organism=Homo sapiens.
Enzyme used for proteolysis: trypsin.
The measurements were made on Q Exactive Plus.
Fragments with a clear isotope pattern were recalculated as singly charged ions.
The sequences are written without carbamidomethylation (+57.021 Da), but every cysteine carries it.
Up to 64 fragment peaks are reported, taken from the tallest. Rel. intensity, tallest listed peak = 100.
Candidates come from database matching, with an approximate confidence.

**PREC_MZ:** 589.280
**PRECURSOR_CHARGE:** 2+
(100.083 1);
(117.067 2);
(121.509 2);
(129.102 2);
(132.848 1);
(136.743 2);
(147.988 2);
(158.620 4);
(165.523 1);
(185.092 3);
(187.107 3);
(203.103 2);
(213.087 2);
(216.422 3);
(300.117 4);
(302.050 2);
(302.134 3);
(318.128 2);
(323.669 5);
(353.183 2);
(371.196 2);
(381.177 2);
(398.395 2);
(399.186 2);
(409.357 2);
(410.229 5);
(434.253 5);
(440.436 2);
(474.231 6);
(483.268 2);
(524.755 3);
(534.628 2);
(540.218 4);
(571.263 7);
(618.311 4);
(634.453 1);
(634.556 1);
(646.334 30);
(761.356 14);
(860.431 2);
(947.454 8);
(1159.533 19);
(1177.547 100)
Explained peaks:
  434.253 y3 +MRK
  646.334 y5 +PD
  323.669 y5^2
  761.356 y6 +D
  381.177 y6^2
  860.431 y7 +V
  947.454 y8 +S
  474.231 y8^2
  524.755 y9^2 +T
  318.128 b3 +ETS
  129.102 y1-H2O
  213.087 b2-H2O
  300.117 b3-H2O
  399.186 b4-H2O
  203.103 a2
  1177.547 precursor
  302.134 int. SVD
Top candidate: ETSVDPDMRK
Confidence: confident, 99%
Modified residues: none; Calculated mass: 1176.5445 Da; Matched intensity: 70%; Bond coverage: 6 of 9; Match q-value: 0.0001; Source protein: Sepiapterin reductase (SPR, P35270); Location: 211-220; Protein's organism: Homo sapiens; Stretches of unproven order: P6-D7, M8-K10